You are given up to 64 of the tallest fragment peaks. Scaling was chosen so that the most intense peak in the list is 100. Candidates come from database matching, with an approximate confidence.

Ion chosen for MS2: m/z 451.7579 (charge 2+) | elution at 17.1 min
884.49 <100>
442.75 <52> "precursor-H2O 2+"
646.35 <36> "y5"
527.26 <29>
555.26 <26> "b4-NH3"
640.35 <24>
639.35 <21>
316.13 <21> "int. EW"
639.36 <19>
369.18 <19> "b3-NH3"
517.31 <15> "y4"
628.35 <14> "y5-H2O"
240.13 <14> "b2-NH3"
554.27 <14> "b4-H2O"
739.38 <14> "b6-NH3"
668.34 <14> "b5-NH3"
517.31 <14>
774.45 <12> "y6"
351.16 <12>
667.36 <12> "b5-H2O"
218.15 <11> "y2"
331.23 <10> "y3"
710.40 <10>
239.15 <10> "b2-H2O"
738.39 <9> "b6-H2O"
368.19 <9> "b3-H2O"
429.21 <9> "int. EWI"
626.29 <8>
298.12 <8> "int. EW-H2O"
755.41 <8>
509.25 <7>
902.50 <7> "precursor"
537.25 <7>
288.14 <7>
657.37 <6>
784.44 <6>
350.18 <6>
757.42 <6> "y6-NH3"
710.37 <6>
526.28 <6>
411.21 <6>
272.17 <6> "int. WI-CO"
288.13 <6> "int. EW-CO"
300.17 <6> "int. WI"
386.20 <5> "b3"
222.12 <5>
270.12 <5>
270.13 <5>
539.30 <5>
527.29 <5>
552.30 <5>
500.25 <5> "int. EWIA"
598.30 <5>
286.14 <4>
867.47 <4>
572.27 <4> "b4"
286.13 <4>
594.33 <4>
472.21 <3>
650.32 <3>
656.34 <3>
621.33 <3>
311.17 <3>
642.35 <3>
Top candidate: QKEWIAK
Estimated probability: 99%
Mods: none
Molecular formula: C42H67N11O11
Calculated monoisotopic mass: 901.5022 Da
From protein: M16 family peptidase (CCNA_02661, A0A0H3CB39)
Protein positions: 279-285
Organism: Caulobacter vibrioides
Residues whose order the peaks leave open: A6-K7

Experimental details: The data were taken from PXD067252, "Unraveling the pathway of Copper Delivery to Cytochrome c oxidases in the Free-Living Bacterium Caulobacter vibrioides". The sample under study is from Caulobacter vibrioides NA1000. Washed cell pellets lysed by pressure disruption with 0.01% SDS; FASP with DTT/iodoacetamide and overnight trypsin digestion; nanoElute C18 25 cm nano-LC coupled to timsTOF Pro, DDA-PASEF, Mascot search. Sample conditions: strain: NA1000; material: whole cells. The protease used was trypsin. MS instrument: timsTOF Pro.